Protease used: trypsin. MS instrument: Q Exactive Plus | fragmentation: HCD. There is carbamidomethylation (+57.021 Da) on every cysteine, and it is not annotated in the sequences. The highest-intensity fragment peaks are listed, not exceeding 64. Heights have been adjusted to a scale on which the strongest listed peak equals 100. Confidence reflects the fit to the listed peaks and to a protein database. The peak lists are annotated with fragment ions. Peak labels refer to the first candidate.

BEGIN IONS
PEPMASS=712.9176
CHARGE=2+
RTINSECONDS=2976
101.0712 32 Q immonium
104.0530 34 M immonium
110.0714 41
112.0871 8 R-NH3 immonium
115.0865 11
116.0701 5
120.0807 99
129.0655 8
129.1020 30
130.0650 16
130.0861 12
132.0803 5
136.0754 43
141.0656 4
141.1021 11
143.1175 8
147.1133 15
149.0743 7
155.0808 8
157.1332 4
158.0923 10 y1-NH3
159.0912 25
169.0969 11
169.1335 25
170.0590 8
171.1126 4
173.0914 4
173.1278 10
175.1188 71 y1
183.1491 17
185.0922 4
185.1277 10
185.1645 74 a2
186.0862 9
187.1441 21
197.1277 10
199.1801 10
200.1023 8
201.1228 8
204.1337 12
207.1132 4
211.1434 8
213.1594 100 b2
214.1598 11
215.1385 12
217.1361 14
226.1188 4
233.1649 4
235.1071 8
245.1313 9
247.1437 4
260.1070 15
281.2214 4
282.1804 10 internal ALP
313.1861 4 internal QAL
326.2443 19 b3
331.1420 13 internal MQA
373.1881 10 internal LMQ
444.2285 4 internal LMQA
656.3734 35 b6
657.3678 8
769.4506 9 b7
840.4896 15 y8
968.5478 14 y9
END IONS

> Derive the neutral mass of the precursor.
The expression (m/z − 1.00728) × 2 evaluates to 1423.821 Da.

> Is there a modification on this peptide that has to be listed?
None.

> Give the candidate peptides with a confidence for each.
  LVLMQALPALAER (confidence 99%)